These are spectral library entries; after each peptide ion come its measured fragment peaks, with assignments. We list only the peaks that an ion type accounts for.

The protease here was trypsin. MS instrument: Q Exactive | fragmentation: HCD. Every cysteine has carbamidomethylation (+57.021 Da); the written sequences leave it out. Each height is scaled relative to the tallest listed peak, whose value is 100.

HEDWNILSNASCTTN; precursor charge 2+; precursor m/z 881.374
133.060 22 y_1+
185.091 13 internal-TT-H2O
203.102 18 internal-TT
217.080 17 y_2-NH3+
234.107 37 y_2+
267.108 11 b_2+
273.118 10 internal-SNA
335.156 19 y_3+
382.136 18 b_3+
495.183 23 y_4+
568.213 11 b_4+
590.770 42 b_10++
682.258 37 b_5+
767.342 23 a_6+
795.338 100 b_6+
806.342 21 b_14-H2O++
854.323 18 y_8+
908.422 87 b_7+
977.448 11 b_8-H2O+
995.452 25 b_8+
1109.496 17 b_9+
1180.535 39 b_10+
1249.548 12 b_11-H2O+
1250.557 12 b_11-H2O+ iso1
1267.564 22 b_11+
1427.593 12 b_12+
How sure: 0.99